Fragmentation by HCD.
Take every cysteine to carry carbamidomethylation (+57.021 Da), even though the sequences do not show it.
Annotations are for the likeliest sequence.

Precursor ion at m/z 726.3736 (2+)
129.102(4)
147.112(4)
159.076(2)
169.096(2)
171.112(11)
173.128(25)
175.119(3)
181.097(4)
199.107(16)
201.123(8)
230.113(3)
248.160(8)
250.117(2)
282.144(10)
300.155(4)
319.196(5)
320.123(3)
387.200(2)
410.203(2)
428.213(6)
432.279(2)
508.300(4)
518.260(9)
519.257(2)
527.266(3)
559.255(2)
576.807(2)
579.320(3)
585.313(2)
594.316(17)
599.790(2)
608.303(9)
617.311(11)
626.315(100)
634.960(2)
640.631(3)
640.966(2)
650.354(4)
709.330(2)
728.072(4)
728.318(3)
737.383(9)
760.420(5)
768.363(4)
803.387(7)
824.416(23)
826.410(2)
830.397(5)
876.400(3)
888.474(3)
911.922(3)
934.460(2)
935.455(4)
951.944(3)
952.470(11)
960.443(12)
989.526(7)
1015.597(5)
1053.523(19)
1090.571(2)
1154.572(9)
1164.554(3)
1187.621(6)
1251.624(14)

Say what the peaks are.
626.32: y12 2+ | 173.13: a2 | 824.42: y8 | 1053.52: y10 | 594.32: y12-CH4SO 2+ | 199.11: int. PT | 1251.62: y12 | 952.47: y9 | 617.31: y12-H2O 2+ | 171.11: int. PT-CO | 282.14: int. PTT-H2O | 518.26: y10-H2O 2+ | 737.38: y7 | 1154.57: y11 | 201.12: b2 | 248.16: y2 | 989.53: y10-CH4SO | 428.21: int. PTTQ | 1187.62: y12-CH4SO | 319.20: y3 | 760.42: y8-CH4SO | 181.10: int. PT-H2O | 935.46: y9-NH3 | 650.35: y6 | 300.16: int. PTT | 129.10: y1-H2O | 147.11: y1 | 888.47: y9-CH4SO | 230.11: int. TQ | 527.27: y10 2+ | 579.32: y5 | 1090.57: y11-CH4SO | 432.28: y4 | 159.08: int. SA | 934.46: y9-H2O

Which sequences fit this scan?
TVPTTQSSAM[Oxidation]LATK, confident, 99%

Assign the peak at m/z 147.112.
m/z 147.112 corresponds to y1, i.e. the last residue (K), charge 1+.